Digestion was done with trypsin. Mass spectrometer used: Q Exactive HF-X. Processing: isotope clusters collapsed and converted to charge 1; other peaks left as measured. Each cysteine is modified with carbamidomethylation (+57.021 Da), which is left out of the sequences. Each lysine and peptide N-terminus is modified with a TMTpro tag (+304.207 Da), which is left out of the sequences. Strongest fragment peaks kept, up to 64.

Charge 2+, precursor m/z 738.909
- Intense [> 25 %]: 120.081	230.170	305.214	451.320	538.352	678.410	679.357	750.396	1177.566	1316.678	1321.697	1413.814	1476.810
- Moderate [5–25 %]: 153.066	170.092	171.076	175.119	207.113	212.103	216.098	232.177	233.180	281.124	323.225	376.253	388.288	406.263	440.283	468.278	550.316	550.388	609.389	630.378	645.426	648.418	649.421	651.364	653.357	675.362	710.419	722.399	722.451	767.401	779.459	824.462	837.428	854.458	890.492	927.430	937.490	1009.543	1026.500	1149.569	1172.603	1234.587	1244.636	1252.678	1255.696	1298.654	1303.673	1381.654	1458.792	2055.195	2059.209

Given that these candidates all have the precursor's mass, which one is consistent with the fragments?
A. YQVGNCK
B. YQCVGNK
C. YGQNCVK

Answer: C
Count the b and y ions that match: 4 for A, 4 for B and 10 for C.

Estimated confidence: 99%
Assignments: 305.214 (whole tag), 440.283 (a1+), 451.320 (y1+), 468.278 (b1+), 550.388 (y2+), 653.357 (b3+), 710.419 (y3+), 767.401 (b4+), 824.462 (y4+), 927.430 (b5+), 1009.543 (y6+), 1026.500 (b6+), 1476.810 (precursor+)